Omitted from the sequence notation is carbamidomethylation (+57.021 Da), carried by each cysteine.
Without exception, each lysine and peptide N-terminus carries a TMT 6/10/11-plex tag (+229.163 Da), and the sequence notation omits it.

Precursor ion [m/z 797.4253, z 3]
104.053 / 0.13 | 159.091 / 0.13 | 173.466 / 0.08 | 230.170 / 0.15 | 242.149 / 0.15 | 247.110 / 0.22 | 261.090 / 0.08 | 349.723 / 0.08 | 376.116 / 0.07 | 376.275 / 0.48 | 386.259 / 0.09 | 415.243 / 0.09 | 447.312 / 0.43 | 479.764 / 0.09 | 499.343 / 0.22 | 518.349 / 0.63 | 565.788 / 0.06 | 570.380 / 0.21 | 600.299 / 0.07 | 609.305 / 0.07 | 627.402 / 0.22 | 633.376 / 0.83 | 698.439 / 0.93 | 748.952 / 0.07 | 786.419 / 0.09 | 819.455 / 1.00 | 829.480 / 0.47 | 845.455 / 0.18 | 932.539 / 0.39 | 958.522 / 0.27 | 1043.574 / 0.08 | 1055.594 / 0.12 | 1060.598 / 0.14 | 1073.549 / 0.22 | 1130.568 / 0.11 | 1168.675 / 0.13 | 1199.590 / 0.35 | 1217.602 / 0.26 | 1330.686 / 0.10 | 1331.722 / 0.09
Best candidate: GVIAGAMEDGSLQLWDAAK 0.90
Share of listed intensity explained: 85%
Bond coverage: 17 of 18
From protein: Protein transport protein SEC31 (CTHT_0002660, G0RZE3)
Protein's organism: Chaetomium thermophilum
Precursor neutral mass: 2389.254 Da
Order not fixed by the main ion series: G1-V2
Fragment assignments: 104.053 is immonium M; 159.091 is immonium W; 230.170 is intact tag; 242.149 is int LQ; 261.090 is int ME; 376.116 is int MED; 376.275 is y1; 386.259 is b2; 447.312 is y2; 499.343 is b3; 518.349 is y3; 570.380 is b4; 627.402 is b5; 633.376 is y4; 698.439 is b6; 819.455 is y5; 829.480 is b7; 932.539 is y6; 958.522 is b8; 1043.574 is y7-NH3; 1060.598 is y7; 1073.549 is b9; 1130.568 is b10; 1199.590 is b11-H2O; 1217.602 is b11; 1330.686 is b12

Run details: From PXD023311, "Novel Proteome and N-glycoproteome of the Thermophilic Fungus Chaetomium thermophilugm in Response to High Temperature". The sample was obtained from Thermochaetoides thermophila. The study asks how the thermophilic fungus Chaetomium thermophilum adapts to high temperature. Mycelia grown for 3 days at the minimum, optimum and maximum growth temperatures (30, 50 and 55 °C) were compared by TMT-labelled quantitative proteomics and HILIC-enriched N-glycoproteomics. Sample details: strain: CGMCC 3.17990; material: mycelium; medium: CCM medium; time: 3 days growth; temperature: 30, 50 and 55 °C mixed in one TMT set; fraction: 3. The protease used was trypsin. Fragment spectra were generated by HCD and measured on Q Exactive Plus.